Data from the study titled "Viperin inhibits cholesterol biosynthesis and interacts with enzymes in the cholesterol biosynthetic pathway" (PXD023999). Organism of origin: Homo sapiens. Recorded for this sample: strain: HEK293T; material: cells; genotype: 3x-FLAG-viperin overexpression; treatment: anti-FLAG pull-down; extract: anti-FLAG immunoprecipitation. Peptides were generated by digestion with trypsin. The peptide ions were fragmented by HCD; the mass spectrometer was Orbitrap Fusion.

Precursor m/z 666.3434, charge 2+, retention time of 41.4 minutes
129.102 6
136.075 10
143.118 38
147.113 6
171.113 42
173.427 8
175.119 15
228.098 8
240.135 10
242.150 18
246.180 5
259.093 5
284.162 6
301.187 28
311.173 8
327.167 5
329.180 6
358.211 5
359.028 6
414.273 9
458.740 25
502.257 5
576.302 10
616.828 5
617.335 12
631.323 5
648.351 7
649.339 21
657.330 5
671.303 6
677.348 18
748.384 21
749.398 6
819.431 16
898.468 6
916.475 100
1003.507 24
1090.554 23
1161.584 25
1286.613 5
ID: AVASSPAATNSEVK
Reliability: 0.99
Modified residues: none; Chemical formula: C55H94N16O22; Monoisotopic mass: 1330.6729 Da; Bond coverage: 10 of 13; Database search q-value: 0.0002; From protein: Calmodulin-regulated spectrin-associated protein 3 (CAMSAP3, Q9P1Y5); Taxon: Homo sapiens; Stretches of unproven order: A1-V2, N10-E12
Fragment annotation: y1-H2O 129.102 | a2 143.118 | y1 147.113 | b2 171.113 | PAA internal 240.135 | b3 242.150 | y2 246.180 | a4 301.187 | b4-H2O 311.173 | SPAA internal 327.167 | b4 329.180 | y9++ 458.740 | y10++ 502.257 | y5 576.302 | p-H2O++ 657.330 | y6 677.348 | y7 748.384 | y8 819.431 | y9-H2O 898.468 | y9 916.475 | y10 1003.507 | y12 1161.584